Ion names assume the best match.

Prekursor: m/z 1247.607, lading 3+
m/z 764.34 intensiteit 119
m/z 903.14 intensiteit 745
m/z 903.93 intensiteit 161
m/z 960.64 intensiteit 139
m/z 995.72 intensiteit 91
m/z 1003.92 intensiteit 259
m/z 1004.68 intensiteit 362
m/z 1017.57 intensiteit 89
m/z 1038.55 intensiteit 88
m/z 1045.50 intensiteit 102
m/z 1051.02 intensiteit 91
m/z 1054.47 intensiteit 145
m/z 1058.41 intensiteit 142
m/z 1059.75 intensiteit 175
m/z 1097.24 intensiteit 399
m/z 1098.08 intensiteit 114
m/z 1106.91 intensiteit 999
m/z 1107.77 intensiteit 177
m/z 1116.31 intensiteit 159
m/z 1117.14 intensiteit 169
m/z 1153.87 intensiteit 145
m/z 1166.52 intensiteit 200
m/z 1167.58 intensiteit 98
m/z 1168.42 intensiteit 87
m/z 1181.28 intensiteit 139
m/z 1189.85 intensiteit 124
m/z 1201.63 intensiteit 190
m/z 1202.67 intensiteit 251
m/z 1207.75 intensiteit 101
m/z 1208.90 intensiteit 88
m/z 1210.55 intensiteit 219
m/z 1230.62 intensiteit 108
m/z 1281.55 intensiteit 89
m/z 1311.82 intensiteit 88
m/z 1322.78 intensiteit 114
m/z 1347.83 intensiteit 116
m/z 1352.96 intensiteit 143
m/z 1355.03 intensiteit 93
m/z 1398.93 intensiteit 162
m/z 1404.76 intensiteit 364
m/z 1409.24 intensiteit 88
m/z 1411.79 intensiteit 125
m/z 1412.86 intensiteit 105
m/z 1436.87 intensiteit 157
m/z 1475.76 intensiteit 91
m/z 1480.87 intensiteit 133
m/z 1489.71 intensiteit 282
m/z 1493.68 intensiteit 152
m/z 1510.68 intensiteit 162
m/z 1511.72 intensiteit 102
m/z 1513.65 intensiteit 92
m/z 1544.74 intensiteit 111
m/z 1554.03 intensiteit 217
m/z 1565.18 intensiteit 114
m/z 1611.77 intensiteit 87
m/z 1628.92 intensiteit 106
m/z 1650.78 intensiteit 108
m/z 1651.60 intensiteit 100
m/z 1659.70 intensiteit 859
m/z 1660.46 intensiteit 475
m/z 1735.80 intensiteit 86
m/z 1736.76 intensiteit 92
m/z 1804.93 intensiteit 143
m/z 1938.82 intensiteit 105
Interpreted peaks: y7 (764.34), b6 (1054.47), b15(2+) (1059.75), b16-H2O(2+) (1106.91), b16(2+) (1116.31), y11 (1166.52), y11 M+1 (1167.58), b7 (1201.63), b18(2+) (1210.55), b8-NH3 (1281.55), y13 (1322.78), b21(2+) (1352.96), b9 (1411.79), b9 M+1 (1412.86), y15 (1510.68), y15 M+1 (1511.72)
Candidate sequences:
1. [TMTpro]-YDDIENFPLSELM[Oxidation]TEISTGVETTANSSTSLR (possible, 60%)
2. something unlisted (possible, 40%)

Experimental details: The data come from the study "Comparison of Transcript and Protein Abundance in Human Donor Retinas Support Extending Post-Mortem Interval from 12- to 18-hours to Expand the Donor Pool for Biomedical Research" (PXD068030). The biological material was derived from Homo sapiens. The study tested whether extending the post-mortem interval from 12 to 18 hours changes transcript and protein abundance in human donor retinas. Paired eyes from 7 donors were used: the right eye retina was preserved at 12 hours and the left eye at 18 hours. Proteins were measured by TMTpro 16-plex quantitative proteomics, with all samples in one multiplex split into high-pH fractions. The protease used was trypsin. Peptides were fragmented with CID and the spectra were recorded on Orbitrap Eclipse. Fragment masses are of low resolution, good to about 0.5 m/z.